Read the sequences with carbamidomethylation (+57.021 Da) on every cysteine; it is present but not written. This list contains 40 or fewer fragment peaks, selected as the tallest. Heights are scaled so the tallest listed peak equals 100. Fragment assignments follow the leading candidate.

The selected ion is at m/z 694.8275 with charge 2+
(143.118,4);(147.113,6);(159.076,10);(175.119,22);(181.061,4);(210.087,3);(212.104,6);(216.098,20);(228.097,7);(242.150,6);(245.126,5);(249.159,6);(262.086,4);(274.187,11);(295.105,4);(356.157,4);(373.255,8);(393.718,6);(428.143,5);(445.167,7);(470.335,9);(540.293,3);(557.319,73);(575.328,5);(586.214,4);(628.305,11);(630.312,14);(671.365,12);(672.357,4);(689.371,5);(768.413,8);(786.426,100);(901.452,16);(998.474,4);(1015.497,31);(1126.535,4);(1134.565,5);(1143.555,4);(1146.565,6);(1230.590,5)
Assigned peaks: 159.08 = b2, 175.12 = y1, 212.10 = internal-PN, 216.10 = internal-SQ, 228.10 = b3-18, 274.19 = y2, 356.16 = b4-18, 373.26 = y3, 393.72 = y6(2+), 445.17 = internal-SQND, 557.32 = y4-18, 575.33 = y4, 586.21 = b6-17, 689.37 = y5, 786.43 = y6, 901.45 = y7, 998.47 = y8-17, 1015.50 = y8, 1126.54 = y9-17, 1143.56 = y9, 1230.59 = y10
Best hit: GTSQNDPNW(+15.99)VVR
Estimated confidence: 0.90
PTMs: oxidation on W9
Chemical formula: C58H89N19O21
Calculated mass: 1387.6480 Da
Precursor error: -5.5 ppm
Intensity explained: 75%
Cleavages seen: 10 of 11
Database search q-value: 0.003
Protein: Thrombospondin-1 (Thbs1, P35441)
Location: 969-980
Organism: Mus musculus
Measured neutral mass: 1387.640 Da
Order taken from the database: G1-T2

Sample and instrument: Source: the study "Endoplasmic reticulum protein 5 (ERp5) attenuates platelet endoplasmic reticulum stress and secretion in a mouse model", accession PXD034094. Organism of origin: Mus musculus. Experimental condition: genotype: wild type; material: platelet releasate; treatment: thrombin 0.5 U/ml; time: 5 min; sex: male. The digesting enzyme was trypsin. Spectra from Q Exactive HF, fragmentation method HCD.